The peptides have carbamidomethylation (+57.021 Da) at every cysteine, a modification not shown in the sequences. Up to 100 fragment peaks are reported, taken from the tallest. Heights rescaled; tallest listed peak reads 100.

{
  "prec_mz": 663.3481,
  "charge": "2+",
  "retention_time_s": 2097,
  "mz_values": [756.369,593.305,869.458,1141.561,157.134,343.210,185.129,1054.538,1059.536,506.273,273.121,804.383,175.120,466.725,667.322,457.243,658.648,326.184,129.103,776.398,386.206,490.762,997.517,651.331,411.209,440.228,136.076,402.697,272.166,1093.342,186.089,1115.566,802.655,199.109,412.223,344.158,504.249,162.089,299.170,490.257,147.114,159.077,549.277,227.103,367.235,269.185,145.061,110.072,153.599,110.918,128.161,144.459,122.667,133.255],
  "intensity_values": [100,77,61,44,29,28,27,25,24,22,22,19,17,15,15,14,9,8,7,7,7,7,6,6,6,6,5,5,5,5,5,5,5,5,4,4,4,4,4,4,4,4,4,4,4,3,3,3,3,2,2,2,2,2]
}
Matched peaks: {"y1+": 175.120, "y3+": 343.210, "y4+": 506.273, "y5+": 593.305, "y6+": 756.369, "y7+": 869.458, "y8+": 997.517, "y9+": 1054.538, "y10+": 1141.561, "b2+": 185.129, "b3+": 272.166, "b5+": 457.243, "y3-NH3+": 326.184, "y8-H2O++": 490.257, "a2+": 157.134, "internal-SG": 145.061, "internal-AS": 159.077, "internal-GQ": 186.089, "internal-SGQ": 273.121, "internal-GQL": 299.170, "internal-ASGQ": 344.158, "internal-SGQL": 386.206, "imm. Y": 136.076}
Assignment: LASGQLYSYPAR - very high
Calculated mass: 1324.6776 Da; Precursor error: +3.1 ppm; Share of listed intensity explained: 73%; Source protein: Zinc finger protein ubi-d4 (DPF2, Q92785); Residues: 66-77; Order taken from the database: L1-A2, P10-A11

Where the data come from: Origin (species): Homo sapiens. MS/MS fragmentation: HCD.